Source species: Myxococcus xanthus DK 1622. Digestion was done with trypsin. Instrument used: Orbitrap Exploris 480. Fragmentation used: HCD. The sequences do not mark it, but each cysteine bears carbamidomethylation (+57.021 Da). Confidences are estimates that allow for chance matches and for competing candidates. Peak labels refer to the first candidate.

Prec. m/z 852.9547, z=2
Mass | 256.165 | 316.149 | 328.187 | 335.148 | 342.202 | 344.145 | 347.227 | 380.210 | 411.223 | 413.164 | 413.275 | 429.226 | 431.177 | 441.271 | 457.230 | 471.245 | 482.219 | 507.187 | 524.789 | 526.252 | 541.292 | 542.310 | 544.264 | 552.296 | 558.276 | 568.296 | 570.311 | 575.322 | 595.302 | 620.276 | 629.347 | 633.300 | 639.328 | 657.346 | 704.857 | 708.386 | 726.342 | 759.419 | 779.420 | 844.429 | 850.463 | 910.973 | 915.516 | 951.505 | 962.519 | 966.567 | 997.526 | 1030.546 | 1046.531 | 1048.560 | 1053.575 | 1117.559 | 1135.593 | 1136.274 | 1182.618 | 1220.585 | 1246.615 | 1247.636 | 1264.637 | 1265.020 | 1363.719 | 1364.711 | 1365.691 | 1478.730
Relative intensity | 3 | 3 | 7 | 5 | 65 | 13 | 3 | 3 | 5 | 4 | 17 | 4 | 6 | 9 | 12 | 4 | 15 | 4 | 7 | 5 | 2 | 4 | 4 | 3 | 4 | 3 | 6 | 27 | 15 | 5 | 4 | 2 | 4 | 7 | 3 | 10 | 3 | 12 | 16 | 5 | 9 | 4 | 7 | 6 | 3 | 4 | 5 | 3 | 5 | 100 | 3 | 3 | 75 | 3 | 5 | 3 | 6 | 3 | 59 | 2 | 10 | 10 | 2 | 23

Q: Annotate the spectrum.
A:
y2 +CR	335.148
y3 +F	482.219
y4 +I	595.302
y5 +I	708.386
y6 +A	779.420
y7 +A	850.463
y8 +T	951.505
y9 +P	1048.560
y9²⁺	524.789
y10 +S	1135.593
y10²⁺	568.296
y11 +E	1264.637
y13 +DV	1478.730
b3 +LLD	342.202
b4 +V	441.271
b5 +E	570.311
b6 +S	657.346
b10	997.526
y9-H2O	1030.546
y11-H2O	1246.615
a4	413.275
a6	629.347
internal AAI	256.165
internal VES	316.149
internal LDV	328.187
internal DVE	344.145
internal DVES	431.177
internal LDVE	457.230

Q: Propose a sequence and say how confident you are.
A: LLDVESPTAAIIFCR
ID confidence: 99%
Other candidates: nothing close

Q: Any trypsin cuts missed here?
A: Count: 0.

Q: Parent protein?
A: DEAD-box ATP-dependent RNA helicase RhpA (deaD, Q1D5I0), residues 282 to 296.

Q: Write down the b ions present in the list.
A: b3, b4, b5, b6 and b10.

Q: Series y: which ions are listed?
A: y2, y3, y4, y5, y6, y7, y8, y9, y10, y11 and y13.